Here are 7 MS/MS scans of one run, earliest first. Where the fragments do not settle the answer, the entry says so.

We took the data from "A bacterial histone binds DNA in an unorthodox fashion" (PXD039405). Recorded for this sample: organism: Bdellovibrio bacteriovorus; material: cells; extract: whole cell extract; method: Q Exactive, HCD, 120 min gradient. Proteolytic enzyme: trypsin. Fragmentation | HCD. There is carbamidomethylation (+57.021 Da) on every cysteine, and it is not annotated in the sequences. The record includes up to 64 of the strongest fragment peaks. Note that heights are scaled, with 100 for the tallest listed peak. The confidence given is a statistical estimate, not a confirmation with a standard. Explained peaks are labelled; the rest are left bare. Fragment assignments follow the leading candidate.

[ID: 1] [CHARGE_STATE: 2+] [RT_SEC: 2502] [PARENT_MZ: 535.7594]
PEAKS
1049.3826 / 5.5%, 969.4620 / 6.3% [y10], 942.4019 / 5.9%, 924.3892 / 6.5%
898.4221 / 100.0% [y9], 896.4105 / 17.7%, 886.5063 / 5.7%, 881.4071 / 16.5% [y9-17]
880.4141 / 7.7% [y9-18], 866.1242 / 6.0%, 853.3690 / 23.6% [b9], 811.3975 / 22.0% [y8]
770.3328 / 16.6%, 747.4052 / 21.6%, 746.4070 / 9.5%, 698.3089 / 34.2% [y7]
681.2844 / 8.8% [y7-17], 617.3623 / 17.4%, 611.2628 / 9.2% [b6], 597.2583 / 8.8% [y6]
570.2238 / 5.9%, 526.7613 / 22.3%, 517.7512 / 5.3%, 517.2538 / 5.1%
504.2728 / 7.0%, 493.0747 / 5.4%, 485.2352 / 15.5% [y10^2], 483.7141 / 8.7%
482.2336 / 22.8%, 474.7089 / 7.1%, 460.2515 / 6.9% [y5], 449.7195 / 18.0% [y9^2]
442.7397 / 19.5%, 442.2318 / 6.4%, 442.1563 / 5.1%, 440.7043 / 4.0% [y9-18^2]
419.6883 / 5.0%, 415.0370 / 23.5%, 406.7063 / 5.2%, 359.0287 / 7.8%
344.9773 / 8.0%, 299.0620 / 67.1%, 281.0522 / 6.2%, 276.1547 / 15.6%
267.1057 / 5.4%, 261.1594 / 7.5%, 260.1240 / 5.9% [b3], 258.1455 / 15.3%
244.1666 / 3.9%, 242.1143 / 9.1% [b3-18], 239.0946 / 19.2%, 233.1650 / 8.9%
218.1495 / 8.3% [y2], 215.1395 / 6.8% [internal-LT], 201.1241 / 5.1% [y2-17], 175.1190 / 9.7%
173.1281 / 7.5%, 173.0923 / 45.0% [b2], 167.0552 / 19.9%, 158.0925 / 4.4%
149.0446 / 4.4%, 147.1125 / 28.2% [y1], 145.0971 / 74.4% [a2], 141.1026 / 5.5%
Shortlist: {"TASLTDAGNAK and a sodium ion in place of a proton (+21.982 Da), position not fixed by the fragments": "fairly confident"}
Species: Bdellovibrio bacteriovorus

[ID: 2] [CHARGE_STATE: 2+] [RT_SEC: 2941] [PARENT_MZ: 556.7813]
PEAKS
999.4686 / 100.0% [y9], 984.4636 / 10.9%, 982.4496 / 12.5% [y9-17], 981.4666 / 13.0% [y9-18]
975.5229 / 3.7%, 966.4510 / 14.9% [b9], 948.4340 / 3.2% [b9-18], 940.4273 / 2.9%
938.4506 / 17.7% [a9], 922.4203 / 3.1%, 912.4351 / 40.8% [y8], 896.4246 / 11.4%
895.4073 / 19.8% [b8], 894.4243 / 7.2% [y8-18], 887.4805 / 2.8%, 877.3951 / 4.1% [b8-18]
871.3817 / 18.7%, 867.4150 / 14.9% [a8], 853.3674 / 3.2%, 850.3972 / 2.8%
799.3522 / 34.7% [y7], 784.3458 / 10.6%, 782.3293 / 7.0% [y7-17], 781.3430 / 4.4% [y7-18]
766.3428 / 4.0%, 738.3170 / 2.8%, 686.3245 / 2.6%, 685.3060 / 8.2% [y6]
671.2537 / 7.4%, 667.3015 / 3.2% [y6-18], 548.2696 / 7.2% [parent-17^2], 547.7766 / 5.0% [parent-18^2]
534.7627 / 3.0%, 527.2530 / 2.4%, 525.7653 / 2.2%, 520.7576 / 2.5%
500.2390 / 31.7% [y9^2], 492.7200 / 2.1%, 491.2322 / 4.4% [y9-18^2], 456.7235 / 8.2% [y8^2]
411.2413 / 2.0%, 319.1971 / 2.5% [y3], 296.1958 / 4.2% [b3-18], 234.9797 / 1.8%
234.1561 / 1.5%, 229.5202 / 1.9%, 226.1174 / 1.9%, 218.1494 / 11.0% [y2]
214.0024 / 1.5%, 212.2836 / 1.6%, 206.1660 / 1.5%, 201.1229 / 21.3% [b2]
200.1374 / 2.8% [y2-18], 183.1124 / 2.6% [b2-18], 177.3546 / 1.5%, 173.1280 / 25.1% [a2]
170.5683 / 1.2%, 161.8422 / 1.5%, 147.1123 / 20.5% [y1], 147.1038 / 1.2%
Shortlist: {"ISLNEQSTAK and a sodium ion in place of a proton (+21.982 Da), position not fixed by the fragments": "fairly confident"}
Species: Bdellovibrio bacteriovorus

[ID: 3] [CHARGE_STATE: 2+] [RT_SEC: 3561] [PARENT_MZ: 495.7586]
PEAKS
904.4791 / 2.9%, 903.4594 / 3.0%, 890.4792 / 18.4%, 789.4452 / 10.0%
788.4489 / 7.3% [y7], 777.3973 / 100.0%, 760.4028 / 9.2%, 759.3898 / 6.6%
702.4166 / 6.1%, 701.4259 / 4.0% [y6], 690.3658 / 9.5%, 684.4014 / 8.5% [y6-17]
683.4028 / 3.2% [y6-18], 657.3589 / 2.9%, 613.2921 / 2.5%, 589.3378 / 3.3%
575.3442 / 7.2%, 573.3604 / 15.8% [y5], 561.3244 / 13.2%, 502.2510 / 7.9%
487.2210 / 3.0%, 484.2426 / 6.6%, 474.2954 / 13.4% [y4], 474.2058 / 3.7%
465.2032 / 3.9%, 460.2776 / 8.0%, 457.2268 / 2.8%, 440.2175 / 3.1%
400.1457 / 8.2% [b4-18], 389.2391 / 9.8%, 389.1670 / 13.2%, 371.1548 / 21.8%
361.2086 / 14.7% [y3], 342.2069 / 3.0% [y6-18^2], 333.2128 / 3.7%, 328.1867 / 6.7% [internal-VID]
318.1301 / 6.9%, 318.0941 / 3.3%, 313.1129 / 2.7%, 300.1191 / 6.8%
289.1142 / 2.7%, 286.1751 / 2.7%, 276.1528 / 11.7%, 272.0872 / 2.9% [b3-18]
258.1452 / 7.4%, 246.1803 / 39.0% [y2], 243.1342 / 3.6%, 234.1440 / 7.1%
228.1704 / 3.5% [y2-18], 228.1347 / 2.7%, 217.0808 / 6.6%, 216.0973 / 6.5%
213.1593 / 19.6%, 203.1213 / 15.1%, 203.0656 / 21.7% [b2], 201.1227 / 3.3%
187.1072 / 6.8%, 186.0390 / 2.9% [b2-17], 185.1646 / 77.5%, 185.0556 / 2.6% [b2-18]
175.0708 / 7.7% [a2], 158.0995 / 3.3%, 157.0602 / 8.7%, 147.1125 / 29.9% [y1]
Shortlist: {"SN(deam)SQVIDVK": "fairly confident"}
Modifications: deamidation on N2; Mass error: -0.3 ppm; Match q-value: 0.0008

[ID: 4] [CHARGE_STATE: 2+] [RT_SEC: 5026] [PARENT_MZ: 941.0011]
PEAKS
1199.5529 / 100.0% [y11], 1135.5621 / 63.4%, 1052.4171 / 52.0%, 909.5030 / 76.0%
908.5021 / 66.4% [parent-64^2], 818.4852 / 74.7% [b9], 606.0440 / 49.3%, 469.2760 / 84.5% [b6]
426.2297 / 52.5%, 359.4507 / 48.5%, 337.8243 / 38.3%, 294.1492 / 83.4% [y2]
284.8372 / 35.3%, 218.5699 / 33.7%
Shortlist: {"LAGGVAVIHVGAPSEVEM(ox)K as its M+1 isotope": "tentative"}

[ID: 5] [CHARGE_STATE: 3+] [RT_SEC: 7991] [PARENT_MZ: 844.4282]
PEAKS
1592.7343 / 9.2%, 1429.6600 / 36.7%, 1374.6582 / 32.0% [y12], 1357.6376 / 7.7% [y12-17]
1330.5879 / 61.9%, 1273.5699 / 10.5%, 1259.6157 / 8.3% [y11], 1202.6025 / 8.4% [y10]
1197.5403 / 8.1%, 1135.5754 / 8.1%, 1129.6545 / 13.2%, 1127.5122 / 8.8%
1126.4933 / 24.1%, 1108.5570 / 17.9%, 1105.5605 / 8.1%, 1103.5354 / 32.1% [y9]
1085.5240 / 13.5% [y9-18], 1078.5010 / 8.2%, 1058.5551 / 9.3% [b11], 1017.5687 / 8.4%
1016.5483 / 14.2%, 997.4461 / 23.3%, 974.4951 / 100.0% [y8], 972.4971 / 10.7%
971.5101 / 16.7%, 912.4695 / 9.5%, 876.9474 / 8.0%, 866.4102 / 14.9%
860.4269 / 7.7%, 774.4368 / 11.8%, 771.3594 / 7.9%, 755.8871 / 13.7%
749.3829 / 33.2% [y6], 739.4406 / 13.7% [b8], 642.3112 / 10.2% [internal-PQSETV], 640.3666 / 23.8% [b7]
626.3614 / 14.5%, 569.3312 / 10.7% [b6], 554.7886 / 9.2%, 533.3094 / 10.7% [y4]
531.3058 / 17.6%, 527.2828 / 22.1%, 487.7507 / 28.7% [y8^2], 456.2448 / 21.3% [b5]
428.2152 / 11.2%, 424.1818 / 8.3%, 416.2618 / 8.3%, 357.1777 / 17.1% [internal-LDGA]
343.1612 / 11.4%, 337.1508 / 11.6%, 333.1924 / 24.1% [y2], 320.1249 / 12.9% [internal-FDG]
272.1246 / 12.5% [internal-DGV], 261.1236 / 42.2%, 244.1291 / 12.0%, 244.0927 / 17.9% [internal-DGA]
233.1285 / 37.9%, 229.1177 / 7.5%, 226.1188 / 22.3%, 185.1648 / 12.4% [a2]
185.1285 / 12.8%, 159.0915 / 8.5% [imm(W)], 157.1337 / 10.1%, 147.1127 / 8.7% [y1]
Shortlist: {"VLDGAIAVFDGVN(deam)GVEPQSETVWK": "fairly confident"}
Modifications: deamidation on N13; Mass error: +1.4 ppm; Species: Bdellovibrio bacteriovorus

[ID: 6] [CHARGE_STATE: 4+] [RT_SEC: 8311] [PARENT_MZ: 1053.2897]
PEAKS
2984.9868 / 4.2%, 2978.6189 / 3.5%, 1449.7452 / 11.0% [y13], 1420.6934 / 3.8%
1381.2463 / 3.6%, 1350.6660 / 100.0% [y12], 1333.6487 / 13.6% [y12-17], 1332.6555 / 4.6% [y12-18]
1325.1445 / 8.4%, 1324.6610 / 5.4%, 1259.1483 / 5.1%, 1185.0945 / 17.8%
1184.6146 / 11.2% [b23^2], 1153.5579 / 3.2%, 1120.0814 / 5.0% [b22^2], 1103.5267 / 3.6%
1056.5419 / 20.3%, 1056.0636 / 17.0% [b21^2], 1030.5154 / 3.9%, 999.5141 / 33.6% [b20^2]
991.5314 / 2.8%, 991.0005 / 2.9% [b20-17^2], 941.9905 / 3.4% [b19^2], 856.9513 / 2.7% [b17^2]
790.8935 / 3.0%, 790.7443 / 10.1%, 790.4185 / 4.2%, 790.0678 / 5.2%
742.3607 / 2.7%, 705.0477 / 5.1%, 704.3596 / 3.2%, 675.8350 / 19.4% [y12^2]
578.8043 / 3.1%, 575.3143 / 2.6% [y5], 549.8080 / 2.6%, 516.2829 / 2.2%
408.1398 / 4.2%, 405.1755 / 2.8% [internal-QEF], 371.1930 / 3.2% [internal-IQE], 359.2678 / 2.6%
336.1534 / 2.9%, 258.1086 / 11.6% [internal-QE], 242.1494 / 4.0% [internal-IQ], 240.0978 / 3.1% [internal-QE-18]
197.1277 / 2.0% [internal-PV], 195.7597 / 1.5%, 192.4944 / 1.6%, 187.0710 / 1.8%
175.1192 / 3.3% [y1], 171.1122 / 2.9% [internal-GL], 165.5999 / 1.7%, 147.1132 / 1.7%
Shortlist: {"LPVPLMNVLNGGAHANNGLDIQEFMIVPTVNNSYAESLR as its M+2 isotope": "fairly confident"}
Modifications: none; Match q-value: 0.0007; Species: Bdellovibrio bacteriovorus

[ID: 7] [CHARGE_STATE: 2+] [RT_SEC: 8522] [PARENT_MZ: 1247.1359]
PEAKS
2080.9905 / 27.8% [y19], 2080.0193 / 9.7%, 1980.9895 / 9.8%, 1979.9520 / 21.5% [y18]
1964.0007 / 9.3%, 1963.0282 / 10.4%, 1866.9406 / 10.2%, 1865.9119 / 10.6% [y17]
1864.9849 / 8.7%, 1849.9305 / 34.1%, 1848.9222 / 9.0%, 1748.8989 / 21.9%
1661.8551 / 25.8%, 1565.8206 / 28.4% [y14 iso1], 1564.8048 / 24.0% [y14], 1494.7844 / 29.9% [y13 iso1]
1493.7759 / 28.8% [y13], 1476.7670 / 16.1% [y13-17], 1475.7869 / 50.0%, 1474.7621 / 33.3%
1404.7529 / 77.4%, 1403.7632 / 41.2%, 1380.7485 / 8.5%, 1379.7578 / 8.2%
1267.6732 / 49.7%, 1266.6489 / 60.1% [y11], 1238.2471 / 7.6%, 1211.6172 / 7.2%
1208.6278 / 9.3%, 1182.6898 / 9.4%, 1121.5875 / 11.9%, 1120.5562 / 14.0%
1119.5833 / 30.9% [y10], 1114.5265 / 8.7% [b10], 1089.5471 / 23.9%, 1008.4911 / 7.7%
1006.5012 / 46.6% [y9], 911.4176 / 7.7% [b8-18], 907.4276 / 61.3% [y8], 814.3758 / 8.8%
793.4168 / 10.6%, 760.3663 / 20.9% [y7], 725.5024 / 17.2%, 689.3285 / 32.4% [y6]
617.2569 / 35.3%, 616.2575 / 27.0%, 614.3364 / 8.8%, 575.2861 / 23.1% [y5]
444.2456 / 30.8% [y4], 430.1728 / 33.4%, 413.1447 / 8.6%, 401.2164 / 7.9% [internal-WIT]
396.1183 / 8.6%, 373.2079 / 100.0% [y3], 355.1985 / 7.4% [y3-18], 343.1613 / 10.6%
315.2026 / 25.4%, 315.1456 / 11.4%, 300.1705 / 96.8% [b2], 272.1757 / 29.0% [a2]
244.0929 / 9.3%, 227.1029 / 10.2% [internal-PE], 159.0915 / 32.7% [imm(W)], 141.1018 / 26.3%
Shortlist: {"LWITNGN(deam)EANIFIVFANMAPEK": "tentative", "LWITN(deam)GNEANIFIVFANMAPEK": "doubtful", "LWITNGNEAN(deam)IFIVFANMAPEK": "doubtful", "LWITNGNEANIFIVFANMAPEK as its M+1 isotope": "doubtful"}
A deamidated peptide is hard to tell from a heavier isotope of the unmodified one.
Species: Bdellovibrio bacteriovorus